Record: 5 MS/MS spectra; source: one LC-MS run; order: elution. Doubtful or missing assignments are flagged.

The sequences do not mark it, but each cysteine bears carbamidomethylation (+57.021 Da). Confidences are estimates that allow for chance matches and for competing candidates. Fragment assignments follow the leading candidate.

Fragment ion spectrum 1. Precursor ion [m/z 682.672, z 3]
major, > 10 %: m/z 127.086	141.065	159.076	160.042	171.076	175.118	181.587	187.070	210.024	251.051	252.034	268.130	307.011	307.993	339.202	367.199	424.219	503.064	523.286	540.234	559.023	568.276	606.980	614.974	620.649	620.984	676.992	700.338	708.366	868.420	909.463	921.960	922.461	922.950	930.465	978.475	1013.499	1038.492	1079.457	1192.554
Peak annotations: no assignments
Candidate: unidentified
Observed mass: 2044.994 Da

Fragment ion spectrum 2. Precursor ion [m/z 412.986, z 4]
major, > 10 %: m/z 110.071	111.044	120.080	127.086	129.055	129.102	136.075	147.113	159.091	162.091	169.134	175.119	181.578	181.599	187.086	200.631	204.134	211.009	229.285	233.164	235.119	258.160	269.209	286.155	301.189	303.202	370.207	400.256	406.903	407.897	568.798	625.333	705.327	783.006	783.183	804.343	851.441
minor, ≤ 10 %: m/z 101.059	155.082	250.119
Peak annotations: 147.113 = y1 +K, 204.134 = y2 +G, 303.202 = y3 +V, 400.256 = y4 +P, 200.631 = y4^2, 286.155 = b2 +VW, 568.798 = b9^2, 625.333 = b10^2 +I, 129.102 = y1-18, 258.160 = a2, 235.119 = int PH, 110.071 = immonium H, 136.075 = immonium Y, 159.091 = immonium W
Candidate: VWPHKDYPLIPVGK - 90%
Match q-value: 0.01; Species: Homo sapiens; Observed mass: 1647.915 Da

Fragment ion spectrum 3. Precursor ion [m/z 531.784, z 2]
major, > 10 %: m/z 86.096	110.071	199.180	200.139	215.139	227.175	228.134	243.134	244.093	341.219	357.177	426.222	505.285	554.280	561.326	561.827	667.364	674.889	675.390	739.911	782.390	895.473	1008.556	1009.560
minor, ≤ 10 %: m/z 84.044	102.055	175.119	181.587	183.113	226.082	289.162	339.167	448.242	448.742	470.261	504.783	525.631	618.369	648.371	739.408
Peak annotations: no assignments
Candidate: unidentified
Observed mass: 1061.553 Da
Several fragments fit a peptide of similar m/z: LENLLLLDLQHNR [z=3] - 175.119 = y1, 243.134 = b2, 289.162 = y2, 357.177 = b3, 426.222 = y3, 470.261 = b4, 554.280 = y4, 667.364 = y5, 782.390 = y6, 895.473 = y7, 1008.556 = y8

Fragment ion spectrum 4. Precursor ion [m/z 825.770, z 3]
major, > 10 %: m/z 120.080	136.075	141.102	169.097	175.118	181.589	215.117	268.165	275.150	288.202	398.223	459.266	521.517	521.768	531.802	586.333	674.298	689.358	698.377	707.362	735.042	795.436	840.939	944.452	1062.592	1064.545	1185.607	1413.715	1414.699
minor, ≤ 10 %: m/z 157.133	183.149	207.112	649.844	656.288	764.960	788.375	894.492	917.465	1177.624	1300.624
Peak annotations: no assignments
Candidate: unidentified
Observed mass: 2474.288 Da

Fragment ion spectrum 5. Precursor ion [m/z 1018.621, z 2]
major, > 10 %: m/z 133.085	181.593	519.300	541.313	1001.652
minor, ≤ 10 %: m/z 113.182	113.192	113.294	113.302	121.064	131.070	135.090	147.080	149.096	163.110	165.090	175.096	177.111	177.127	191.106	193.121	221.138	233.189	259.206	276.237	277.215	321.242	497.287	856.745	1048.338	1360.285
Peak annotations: no assignments
Candidate: no confident match
Observed mass: 2035.227 Da

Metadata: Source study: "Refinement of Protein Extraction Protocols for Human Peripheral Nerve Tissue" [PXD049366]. Species sampled: Homo sapiens. The sample: material: sural nerve tissue, fresh frozen; extract: RIPA buffer then 8 M urea, Bullet Blender; dose: 600 µg tissue. enzyme=trypsin. Instrument and fragmentation method: Orbitrap Eclipse, HCD.